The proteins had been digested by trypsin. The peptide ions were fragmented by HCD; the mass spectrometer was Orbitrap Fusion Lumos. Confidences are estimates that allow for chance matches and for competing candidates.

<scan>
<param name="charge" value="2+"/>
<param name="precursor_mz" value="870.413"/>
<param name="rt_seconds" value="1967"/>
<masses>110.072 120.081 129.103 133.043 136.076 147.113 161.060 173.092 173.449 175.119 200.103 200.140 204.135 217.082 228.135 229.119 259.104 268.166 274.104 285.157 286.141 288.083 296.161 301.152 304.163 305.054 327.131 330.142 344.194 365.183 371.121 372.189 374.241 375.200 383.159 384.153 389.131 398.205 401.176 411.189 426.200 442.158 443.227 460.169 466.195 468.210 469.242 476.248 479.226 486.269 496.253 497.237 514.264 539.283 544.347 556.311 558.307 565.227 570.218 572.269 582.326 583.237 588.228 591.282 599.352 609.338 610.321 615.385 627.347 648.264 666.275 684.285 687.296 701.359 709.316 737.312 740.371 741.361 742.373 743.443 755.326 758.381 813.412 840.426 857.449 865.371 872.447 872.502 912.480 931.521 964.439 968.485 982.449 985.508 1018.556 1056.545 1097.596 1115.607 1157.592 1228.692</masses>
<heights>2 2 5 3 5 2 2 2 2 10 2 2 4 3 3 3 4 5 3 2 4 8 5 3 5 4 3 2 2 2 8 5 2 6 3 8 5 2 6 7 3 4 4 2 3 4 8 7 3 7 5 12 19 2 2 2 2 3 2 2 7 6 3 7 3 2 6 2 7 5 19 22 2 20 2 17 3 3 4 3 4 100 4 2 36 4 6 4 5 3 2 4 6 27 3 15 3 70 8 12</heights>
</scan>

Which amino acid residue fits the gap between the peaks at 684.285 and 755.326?
The gap equals 71.041 and corresponds to alanine (A), which has a residue mass of 71.037.

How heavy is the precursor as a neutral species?
1738.811 Da, which is the difference m/z − 1.00728 multiplied by 2.

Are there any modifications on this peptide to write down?
Yes, it is modified: cyclisation to pyroglutamate on the N-terminus.

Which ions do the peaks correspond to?
175.12 y1 +R; 304.16 y2 +E; 375.20 y3 +A; 476.25 y4 +T; 701.36 y6 +PQ; 758.38 y7 +G; 857.45 y8 +V; 985.51 y9 +Q; 1056.55 y10 +A; 1157.59 y11 +T; 296.16 b3 +(pyro)-QAI; 411.19 b4 +D; 468.21 b5 +G; 583.24 b6 +D; 684.29 b7 +T; 755.33 b8 +A; 982.45 b10 +QV; 740.37 y7-H2O; 741.36 y7-NH3; 840.43 y8-NH3; 968.49 y9-NH3; 565.23 b6-H2O; 666.28 b7-H2O; 737.31 b8-H2O; 865.37 b9-H2O; 964.44 b10-H2O; 268.17 a3; 173.09 int(TA); 200.10 int(AQ); 200.14 int(QV-CO); 217.08 int(DT); 228.14 int(QV); 229.12 int(ID); 274.10 int(GDT); 285.16 int(QVG); 286.14 int(IDG); 288.08 int(DGD); 301.15 int(TAQ); 389.13 int(DGDT); 398.21 int(PQTA)

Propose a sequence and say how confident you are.
* (pyro)-QAIDGDTAQVGPQTAER	0.99

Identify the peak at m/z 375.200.
That peak, m/z 375.200, is y3: the last 3 residues (AER), charge 1+.

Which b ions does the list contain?
b3, b4, b5, b6, b7, b8 and b10.